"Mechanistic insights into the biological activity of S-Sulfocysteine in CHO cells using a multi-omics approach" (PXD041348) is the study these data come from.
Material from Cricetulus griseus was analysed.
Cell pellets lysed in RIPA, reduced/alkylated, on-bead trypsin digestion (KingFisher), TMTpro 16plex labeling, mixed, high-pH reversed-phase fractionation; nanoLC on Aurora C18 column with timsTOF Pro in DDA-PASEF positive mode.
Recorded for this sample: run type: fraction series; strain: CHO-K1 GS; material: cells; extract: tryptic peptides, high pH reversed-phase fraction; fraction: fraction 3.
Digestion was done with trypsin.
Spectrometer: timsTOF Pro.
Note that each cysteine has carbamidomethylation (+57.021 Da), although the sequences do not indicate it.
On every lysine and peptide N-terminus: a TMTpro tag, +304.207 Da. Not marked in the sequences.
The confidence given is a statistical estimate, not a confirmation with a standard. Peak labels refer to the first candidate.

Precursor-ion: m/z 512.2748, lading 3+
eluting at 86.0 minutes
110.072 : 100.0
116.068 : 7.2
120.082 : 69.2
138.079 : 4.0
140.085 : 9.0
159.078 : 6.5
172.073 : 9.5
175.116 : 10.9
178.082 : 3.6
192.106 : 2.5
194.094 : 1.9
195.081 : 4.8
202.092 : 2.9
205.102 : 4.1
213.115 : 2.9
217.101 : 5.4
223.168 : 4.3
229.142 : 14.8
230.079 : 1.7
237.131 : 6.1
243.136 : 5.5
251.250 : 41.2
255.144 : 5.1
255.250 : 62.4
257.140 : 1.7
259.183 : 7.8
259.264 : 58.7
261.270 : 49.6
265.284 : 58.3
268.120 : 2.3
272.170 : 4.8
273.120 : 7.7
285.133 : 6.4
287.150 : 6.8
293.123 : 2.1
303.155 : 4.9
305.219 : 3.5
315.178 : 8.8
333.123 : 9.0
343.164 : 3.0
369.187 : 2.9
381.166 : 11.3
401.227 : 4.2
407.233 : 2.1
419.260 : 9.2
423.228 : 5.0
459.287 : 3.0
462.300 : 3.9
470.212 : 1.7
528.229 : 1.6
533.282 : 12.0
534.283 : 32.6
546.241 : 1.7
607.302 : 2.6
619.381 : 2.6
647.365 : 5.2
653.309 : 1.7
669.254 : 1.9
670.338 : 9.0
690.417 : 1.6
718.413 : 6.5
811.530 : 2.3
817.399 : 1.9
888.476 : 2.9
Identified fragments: y1 175.116 | y2 272.170 | y4 533.282 | y5 670.338 | y6 817.399 | b1 419.260 | b2 534.283 | b3 647.365 | b4 718.413 | y2-NH3 255.144 | y3-NH3 369.187 | y5-NH3 653.309 | a3 619.381 | internal FHFN 546.241 | H immonium 110.072 | F immonium 120.082
Proposed peptide: NDIAFHFNPR
Probability: 0.99
Elemental formula: C64[13C]7H104N18[15N]2O18
Monoisotopic mass: 1533.8013 Da
Explained intensity: 37%
Neutral mass: 1533.803 Da
Residues whose order the peaks leave open: F7-N8